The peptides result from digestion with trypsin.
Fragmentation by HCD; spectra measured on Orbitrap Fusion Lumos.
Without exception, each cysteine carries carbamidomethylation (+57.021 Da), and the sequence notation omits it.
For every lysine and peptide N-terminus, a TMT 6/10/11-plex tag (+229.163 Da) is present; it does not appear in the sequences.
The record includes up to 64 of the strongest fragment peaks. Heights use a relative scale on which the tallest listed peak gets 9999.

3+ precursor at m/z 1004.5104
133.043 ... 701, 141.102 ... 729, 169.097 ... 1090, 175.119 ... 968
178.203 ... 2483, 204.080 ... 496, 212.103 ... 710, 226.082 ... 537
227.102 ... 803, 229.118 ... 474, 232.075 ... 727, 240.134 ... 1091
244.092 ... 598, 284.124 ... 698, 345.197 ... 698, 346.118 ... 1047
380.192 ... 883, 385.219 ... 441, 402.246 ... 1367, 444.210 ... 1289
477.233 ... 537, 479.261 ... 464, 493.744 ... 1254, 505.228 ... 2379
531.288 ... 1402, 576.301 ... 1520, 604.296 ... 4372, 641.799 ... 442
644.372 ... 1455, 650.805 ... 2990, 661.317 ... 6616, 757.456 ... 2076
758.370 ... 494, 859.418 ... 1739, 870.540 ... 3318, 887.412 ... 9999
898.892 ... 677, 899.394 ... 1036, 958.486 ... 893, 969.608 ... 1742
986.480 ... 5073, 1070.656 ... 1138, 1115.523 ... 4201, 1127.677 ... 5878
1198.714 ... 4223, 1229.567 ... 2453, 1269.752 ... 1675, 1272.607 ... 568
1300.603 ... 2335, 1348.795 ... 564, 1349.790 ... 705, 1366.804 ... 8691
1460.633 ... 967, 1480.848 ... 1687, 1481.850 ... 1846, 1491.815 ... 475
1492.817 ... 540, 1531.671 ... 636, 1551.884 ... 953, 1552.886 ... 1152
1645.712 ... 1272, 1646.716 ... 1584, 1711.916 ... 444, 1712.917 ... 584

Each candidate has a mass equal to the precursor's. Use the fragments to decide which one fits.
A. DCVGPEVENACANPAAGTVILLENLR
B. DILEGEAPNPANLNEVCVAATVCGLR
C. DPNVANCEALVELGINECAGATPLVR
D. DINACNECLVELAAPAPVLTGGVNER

A

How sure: 99%
Marked peaks: 175.12 -> y1, 402.25 -> y3, 531.29 -> y4, 644.37 -> y5, 757.46 -> y6, 870.54 -> y7, 969.61 -> y8, 1070.66 -> y9, 1127.68 -> y10, 1198.71 -> y11, 1269.75 -> y12, 1366.80 -> y13, 1480.85 -> y14, 1551.88 -> y15, 1711.92 -> y16, 345.20 -> b1, 505.23 -> b2, 604.30 -> b3, 661.32 -> b4, 758.37 -> b5, 887.41 -> b6, 986.48 -> b7, 1115.52 -> b8, 1229.57 -> b9, 1300.60 -> b10, 1460.63 -> b11, 1531.67 -> b12, 1645.71 -> b13, 385.22 -> y3-NH3, 1348.80 -> y13-H2O, 1349.79 -> y13-NH3, 477.23 -> a2, 576.30 -> a3, 859.42 -> a6, 958.49 -> a7, 1272.61 -> a10, 141.10 -> internal-PA-CO, 169.10 -> internal-PA, 204.08 -> internal-AC-CO, 212.10 -> internal-NP, 226.08 -> internal-EN-H2O, 227.10 -> internal-PE, 229.12 -> internal-EV, 232.08 -> internal-AC, 240.13 -> internal-PAA, 244.09 -> internal-EN, 284.12 -> internal-GPE, 346.12 -> internal-NAC, 133.04 -> C(cam) immonium, 1481.85 -> y14 M+1, 1552.89 -> y15 M+1, 1646.72 -> b13 M+1, 1712.92 -> y16 M+1